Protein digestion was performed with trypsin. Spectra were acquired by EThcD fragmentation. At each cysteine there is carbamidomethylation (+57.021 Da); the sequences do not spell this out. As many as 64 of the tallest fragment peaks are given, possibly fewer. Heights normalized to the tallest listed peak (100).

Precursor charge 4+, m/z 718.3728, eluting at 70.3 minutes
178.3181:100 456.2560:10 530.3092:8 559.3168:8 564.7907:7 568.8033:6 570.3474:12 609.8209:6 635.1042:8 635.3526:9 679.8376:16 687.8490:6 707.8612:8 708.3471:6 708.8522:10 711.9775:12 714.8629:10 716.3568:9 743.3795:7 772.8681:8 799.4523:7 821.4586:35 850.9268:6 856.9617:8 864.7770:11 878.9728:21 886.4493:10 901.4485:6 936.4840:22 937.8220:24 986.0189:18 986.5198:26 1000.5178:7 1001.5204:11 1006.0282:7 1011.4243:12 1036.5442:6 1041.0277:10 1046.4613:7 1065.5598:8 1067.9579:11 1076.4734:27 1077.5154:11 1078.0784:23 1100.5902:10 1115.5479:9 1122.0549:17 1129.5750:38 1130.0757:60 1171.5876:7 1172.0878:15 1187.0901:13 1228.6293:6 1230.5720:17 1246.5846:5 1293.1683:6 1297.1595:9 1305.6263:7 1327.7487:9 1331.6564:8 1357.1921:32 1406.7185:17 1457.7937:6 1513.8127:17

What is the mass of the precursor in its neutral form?
2869.462 Da. Working: subtract the proton mass 1.00728 from the m/z, then multiply by 4.

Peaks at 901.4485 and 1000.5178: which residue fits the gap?
Gap: 99.0693 | Match: valine (V) | Residue mass: 99.0684

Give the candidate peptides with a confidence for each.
{"VYHIVYNPPKVEGKDDVTGEDLVQR": "99%"}

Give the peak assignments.
1246.5846 y11+
687.8490 y12++ +K
716.3568 y13++ +G
1130.0757 y20++
743.3795 z6+
901.4485 z8+ +TG
1000.5178 z9+ +V
1115.5479 z10+ +D
1230.5720 z11+ +D
679.8376 z12++ +K
708.3471 z13++ +G
772.8681 z14++ +E
886.4493 z16++ +KV
1122.0549 z20++
1171.5876 z21++ +V
864.7770 z23+++ +HI
530.3092 c4+
1100.5902 c9+
1327.7487 c11+ +KV
1513.8127 c13+ +EG
821.4586 c14++ +K
878.9728 c15++ +D
936.4840 c16++ +D
986.0189 c17++ +V
1036.5442 c18++ +T
1129.5750 c20++ +GE
1187.0901 c21++ +D
1293.1683 c23++ +LV
1357.1921 c24++ +Q
1001.5204 z9+H+
1065.5598 b9-H2O+
708.8522 z13++ isotope
986.5198 c17++ isotope
1172.0878 z21++ isotope

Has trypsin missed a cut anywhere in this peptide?
n = 2; after K10 and K14.

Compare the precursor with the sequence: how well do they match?
Computed m/z 718.3725, giving +0.4 ppm error.

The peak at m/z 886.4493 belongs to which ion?
The peak at m/z 886.4493 belongs to z16++, i.e. the last 16 residues (KVEGKDDVTGEDLVQR), charge 2+.